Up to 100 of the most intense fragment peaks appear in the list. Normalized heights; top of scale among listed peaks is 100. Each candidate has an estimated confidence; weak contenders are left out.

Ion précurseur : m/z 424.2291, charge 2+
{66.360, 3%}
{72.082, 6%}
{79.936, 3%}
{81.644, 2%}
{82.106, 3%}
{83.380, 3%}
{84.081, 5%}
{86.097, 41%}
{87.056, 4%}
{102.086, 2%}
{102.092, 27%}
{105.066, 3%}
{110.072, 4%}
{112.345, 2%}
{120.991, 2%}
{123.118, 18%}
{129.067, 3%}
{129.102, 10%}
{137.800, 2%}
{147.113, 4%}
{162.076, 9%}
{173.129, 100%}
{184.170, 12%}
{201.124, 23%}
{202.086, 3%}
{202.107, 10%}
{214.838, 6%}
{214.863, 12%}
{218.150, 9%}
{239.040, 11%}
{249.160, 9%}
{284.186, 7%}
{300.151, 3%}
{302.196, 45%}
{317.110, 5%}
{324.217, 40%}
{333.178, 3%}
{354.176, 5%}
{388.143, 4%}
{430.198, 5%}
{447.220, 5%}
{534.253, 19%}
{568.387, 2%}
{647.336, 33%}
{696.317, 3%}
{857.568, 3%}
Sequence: SIISNDAK
Reliability: confident, 99%
Could also be: none found
Mods: none; Theoretical neutral mass: 846.4447 Da; Precursor error: -1.2 ppm; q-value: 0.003; From protein: Eisosome protein 1 (EIS1, Q05050); Position in protein: 441-448; Residues the ladder does not order: S1-I2
Fragment assignments: 147.113 = y1 | 218.150 = y2 | 333.178 = y3 | 447.220 = y4 | 534.253 = y5 | 647.336 = y6 | 201.124 = b2 | 129.102 = y1-H2O | 430.198 = y4-NH3 | 173.129 = a2 | 317.110 = int SND | 84.081 = imm(K-NH3) | 86.097 = imm(L/I) | 87.056 = imm(N)

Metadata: The sample was prepared from Saccharomyces cerevisiae. Study of how the Cdc5 kinase phosphorylates the nuclease Exo1 during meiotic recombination in budding yeast. TAP-tagged Exo1 was pulled down from synchronous ndt80-deleted meiotic cells after induction of CDC5, and the gel band was analysed to map phosphorylated residues. Sample details: strain: VBD2070; material: meiotic cells; genotype: ndt80 deletion, Exo1-TAP, inducible CDC5; treatment: CDC5 induction; time: 8 h 15 min in meiosis (1 h 15 min after CDC5 induction); medium: sporulation medium; extract: Exo1-TAP pull-down, excised gel band. The proteins had been digested by trypsin. Instrument and fragmentation method: Q Exactive HF-X, HCD.